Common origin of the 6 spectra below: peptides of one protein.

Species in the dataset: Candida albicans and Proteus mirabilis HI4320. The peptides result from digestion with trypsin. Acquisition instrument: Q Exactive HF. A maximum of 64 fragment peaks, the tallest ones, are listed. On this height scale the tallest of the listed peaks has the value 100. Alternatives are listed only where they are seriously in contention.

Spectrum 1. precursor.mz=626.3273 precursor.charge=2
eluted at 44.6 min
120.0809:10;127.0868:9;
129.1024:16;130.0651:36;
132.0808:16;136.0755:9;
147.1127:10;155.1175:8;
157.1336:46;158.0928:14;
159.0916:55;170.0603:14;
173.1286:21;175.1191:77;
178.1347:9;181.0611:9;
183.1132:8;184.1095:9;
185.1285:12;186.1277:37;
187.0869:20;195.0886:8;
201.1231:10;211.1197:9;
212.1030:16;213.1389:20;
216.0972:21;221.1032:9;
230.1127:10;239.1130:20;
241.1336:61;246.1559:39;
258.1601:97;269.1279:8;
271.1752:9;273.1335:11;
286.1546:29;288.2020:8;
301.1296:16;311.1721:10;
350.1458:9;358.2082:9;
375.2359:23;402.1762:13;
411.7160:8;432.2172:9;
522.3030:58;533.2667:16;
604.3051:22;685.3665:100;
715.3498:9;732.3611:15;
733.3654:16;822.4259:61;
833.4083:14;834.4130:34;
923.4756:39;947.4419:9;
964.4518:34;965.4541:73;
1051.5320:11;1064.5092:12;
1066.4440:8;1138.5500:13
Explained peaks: 120.0809 (imm(F)); 136.0755 (imm(Y)); 158.0928 (y_1-NH3); 173.1286 (a_2); 175.1191 (y_1); 183.1132 (b_2-H2O); 201.1231 (b_2); 271.1752 (y_2-NH3); 288.2020 (y_2); 311.1721 (b_3-H2O); 358.2082 (y_3-NH3); 375.2359 (y_3); 402.1762 (internal THY); 411.7160 (y_6++); 522.3030 (y_4); 685.3665 (y_5); 822.4259 (y_6); 923.4756 (y_7); 964.4518 (b_8); 1051.5320 (y_8)
Candidates:
* ISQTHYFSIR	99%

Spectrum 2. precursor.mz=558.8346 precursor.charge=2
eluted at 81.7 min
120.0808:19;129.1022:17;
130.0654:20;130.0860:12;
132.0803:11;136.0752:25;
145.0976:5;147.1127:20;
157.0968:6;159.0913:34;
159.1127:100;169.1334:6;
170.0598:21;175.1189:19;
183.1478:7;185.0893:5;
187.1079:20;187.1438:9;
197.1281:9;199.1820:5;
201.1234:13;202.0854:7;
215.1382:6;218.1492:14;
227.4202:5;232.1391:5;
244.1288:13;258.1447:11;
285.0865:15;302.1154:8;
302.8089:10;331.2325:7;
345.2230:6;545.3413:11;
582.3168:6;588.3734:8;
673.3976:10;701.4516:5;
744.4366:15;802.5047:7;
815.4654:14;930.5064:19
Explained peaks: 129.1022 (y_1-H2O); 130.0860 (y_1-NH3); 147.1127 (y_1); 159.1127 (a_2); 187.1079 (b_2); 201.1234 (y_2-NH3); 218.1492 (y_2); 244.1288 (b_3); 258.1447 (internal LSG); 331.2325 (y_3); 588.3734 (y_6); 701.4516 (y_7); 802.5047 (y_8)
Candidates:
* SVGATLSGLIAK	99%
Probably co-isolated: WDAAQSLLGR/2 at m/z 558.79, with 175.1189 (y_1); 232.1391 (y_2); 302.1154 (b_2); 345.2230 (y_3); 545.3413 (y_5); 673.3976 (y_6); 744.4366 (y_7)

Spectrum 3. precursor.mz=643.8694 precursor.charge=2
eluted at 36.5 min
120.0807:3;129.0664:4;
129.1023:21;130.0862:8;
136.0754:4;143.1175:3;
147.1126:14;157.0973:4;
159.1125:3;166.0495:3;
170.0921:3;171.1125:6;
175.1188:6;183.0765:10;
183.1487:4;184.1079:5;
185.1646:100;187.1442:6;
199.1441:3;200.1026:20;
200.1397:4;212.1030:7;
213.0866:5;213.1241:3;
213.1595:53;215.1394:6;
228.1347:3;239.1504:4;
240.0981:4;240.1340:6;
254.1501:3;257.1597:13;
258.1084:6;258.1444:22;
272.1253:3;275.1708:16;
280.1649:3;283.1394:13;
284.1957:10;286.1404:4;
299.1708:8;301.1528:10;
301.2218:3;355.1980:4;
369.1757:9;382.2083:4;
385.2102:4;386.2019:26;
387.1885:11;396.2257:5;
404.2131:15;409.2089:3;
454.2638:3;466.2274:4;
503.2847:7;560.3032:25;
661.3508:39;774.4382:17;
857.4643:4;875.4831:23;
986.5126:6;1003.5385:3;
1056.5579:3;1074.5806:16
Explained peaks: 129.1023 (y_1-H2O); 130.0862 (y_1-NH3); 143.1175 (internal VA-CO); 147.1126 (y_1); 157.0973 (internal GV); 171.1125 (internal VA); 185.1646 (a_2); 187.1442 (internal TI-CO); 200.1026 (internal AQ); 213.1595 (b_2); 215.1394 (internal TI); 240.0981 (internal EQ-H2O); 257.1597 (y_2-H2O); 258.1084 (internal EQ); 258.1444 (y_2-NH3); 275.1708 (y_2); 283.1394 (internal AQT-H2O); 284.1957 (b_3); 286.1404 (internal GVE); 299.1708 (internal VAQ); 301.1528 (internal AQT); 386.2019 (y_3-H2O); 387.1885 (y_3-NH3); 404.2131 (y_3); 503.2847 (y_4); 560.3032 (y_5); 661.3508 (y_6); 774.4382 (y_7); 857.4643 (y_8-H2O); 875.4831 (y_8); 986.5126 (y_9-NH3); 1003.5385 (y_9); 1056.5579 (y_10-H2O); 1074.5806 (y_10)
Candidates:
* IVAQTITGVEQK	99%

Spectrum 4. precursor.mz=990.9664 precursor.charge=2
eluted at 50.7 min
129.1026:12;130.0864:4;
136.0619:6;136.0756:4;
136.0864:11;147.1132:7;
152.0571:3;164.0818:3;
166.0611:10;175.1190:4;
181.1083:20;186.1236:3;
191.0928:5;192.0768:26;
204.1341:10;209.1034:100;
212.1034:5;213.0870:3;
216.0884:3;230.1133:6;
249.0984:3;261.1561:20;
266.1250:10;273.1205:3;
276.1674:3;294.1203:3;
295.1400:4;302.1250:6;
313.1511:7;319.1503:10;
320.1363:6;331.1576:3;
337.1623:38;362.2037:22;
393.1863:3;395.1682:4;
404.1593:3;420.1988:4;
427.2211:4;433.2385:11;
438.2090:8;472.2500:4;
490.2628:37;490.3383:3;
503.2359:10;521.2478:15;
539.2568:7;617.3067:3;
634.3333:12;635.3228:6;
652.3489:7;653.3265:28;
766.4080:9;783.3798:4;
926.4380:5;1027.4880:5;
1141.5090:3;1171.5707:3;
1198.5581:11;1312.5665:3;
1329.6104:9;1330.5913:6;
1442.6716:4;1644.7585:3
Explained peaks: 129.1026 (y_1-H2O); 130.0864 (y_1-NH3); 136.0756 (imm(Y)); 147.1132 (y_1); 181.1083 (a_2); 186.1236 (y_2-H2O); 191.0928 (b_2-H2O); 204.1341 (y_2); 209.1034 (b_2); 212.1034 (internal QT-H2O); 230.1133 (internal QT); 261.1561 (y_3); 266.1250 (internal HQ); 273.1205 (internal GNT); 319.1503 (b_3-H2O); 320.1363 (b_3-NH3); 337.1623 (b_3); 362.2037 (y_4); 404.1593 (internal MGNT); 420.1988 (b_4-H2O); 433.2385 (y_5); 438.2090 (b_4); 472.2500 (y_6-H2O); 490.2628 (y_6); 521.2478 (b_5-H2O); 539.2568 (b_5); 634.3333 (b_6-H2O); 635.3228 (b_6-NH3); 652.3489 (b_6); 653.3265 (y_7); 766.4080 (y_8); 783.3798 (b_7); 926.4380 (y_9); 1027.4880 (y_10); 1198.5581 (y_12); 1312.5665 (y_13-NH3); 1329.6104 (y_13); 1442.6716 (y_14); 1644.7585 (y_16)
Candidates:
* AHQTTIMGNTC[+57.0215]LYGATGGK	99%

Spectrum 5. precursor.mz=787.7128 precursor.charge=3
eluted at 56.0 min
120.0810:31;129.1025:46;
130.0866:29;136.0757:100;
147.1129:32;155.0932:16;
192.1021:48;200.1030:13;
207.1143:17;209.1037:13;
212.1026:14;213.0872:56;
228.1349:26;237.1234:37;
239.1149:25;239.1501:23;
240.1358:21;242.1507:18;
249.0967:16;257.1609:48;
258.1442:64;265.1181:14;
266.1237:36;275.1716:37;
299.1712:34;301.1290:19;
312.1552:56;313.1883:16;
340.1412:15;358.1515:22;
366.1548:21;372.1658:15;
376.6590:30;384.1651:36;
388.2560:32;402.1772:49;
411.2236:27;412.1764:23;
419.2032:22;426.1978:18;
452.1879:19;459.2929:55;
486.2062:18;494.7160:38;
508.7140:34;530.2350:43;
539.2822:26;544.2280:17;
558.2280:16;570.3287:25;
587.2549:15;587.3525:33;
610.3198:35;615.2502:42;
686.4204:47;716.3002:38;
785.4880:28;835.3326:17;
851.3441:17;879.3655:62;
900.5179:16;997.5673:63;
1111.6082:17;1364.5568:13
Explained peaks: 129.1025 (y_1-H2O); 130.0866 (y_1-NH3); 136.0757 (imm(Y)); 147.1129 (y_1); 200.1030 (internal QA); 209.1037 (internal HA); 212.1026 (internal NP); 213.0872 (internal PD); 228.1349 (internal VQ); 237.1234 (a_2); 239.1149 (internal TH); 242.1507 (internal LQ); 257.1609 (y_2-H2O); 258.1442 (y_2-NH3); 265.1181 (b_2); 266.1237 (internal HQ); 275.1716 (y_2); 299.1712 (internal VQA); 301.1290 (internal YH); 312.1552 (internal PDV); 313.1883 (internal QAL); 372.1658 (internal YHA); 384.1651 (b_3-H2O); 388.2560 (y_3); 402.1772 (b_3); 411.2236 (internal PDVV); 426.1978 (internal NPDV); 452.1879 (internal HQGE); 459.2929 (y_4); 486.2062 (internal HAYN); 508.7140 (b_8++); 530.2350 (b_4); 539.2822 (internal PDVVQ); 544.2280 (b_9++); 570.3287 (y_5-NH3); 587.2549 (b_5); 587.3525 (y_5); 610.3198 (internal PDVVQA); 686.4204 (y_6); 716.3002 (b_6); 785.4880 (y_7); 879.3655 (b_7); 900.5179 (y_8); 997.5673 (y_9); 1111.6082 (y_10); 1364.5568 (b_11)
Candidates:
* YTHQGEYHAYNPDVVQALQK	99%

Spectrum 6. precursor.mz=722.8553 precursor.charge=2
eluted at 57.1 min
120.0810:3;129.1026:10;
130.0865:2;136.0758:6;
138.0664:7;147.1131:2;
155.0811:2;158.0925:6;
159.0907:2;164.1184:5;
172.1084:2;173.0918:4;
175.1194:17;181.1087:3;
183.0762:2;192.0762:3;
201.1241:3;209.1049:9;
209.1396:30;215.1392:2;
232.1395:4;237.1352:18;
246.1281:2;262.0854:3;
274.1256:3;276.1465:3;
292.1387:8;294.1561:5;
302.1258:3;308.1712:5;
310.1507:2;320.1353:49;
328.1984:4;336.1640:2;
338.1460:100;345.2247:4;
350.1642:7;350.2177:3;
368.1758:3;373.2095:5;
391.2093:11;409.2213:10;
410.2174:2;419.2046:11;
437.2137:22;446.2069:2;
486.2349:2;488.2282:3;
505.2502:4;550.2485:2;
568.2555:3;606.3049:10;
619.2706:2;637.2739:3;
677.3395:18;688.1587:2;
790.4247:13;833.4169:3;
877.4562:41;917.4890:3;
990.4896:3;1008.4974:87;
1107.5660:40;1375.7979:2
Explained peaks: 158.0925 (y_1-NH3); 173.0918 (a_2); 175.1194 (y_1); 181.1087 (internal AH-CO); 183.0762 (b_2-H2O); 201.1241 (internal SL); 209.1049 (internal AH); 209.1396 (internal HV-CO); 232.1395 (y_2); 237.1352 (internal HV); 262.0854 (internal TC[+57.0215]); 308.1712 (internal AHV); 310.1507 (a_3); 320.1353 (b_3-H2O); 328.1984 (y_3-NH3); 338.1460 (b_3); 345.2247 (y_3); 368.1758 (internal HVM); 373.2095 (internal SLAT); 409.2213 (a_4); 419.2046 (b_4-H2O); 437.2137 (b_4); 446.2069 (internal LATC[+57.0215]); 488.2282 (y_4-NH3); 505.2502 (y_4); 550.2485 (b_5-H2O); 568.2555 (b_5); 606.3049 (y_5); 637.2739 (b_6-H2O); 677.3395 (y_6); 790.4247 (y_7); 877.4562 (y_8); 990.4896 (y_9-H2O); 1008.4974 (y_9); 1107.5660 (y_10)
Candidates:
* EAHVMSLATC[+57.0215]IGR	99%

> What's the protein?
Glutamate synthase [NADPH] large chain (gltB, B4EXM7, Proteus mirabilis).

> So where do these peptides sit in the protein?
EAHVMSLATCIGR (523-535), YTHQGEYHAYNPDVVQALQK (786-805), IVAQTITGVEQK (1216-1227), ISQTHYFSIR (1228-1237), SVGATLSGLIAK (1242-1253), AHQTTIMGNTCLYGATGGK (1318-1336).

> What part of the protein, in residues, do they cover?
Of the 1485 residues in the protein, the peptides cover 86, or 6%.